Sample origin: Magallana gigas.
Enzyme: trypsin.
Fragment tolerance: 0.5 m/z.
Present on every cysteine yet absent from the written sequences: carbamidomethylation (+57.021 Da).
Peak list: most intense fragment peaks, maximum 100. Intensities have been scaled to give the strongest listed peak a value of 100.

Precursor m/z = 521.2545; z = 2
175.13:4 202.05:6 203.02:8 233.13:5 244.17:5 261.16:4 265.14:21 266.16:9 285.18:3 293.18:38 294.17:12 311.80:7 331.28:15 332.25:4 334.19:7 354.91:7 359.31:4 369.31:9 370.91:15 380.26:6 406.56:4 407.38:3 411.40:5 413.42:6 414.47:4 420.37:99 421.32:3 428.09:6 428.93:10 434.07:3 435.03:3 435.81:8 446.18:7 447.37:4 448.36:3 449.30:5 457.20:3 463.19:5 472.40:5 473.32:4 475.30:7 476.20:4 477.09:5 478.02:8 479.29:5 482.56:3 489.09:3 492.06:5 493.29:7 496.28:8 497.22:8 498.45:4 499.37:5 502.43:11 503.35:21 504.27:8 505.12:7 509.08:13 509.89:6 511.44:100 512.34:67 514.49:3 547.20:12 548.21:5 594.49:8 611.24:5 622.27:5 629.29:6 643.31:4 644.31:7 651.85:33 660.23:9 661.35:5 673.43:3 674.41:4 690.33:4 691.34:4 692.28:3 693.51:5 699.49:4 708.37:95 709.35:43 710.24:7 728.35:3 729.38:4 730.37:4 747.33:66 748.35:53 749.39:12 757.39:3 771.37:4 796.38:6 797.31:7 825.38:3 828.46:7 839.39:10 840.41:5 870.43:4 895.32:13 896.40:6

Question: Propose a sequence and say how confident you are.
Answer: SDMPDHLVK - 99%

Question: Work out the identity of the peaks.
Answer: y7^2 420.37; y6 708.37; y6 13C 709.35; b8 895.32; y7 839.39; b2 203.02; y4 496.28; b3 334.19; b7 796.38; b8 13C 896.40; y5 611.24; y7 13C 840.41; y6-H2O 690.33; y3 359.31

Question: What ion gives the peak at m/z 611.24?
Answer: The peak at m/z 611.24 belongs to y5, i.e. the last 5 residues (DHLVK), charge 1+.

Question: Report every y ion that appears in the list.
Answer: y3, y4, y5, y6 and y7.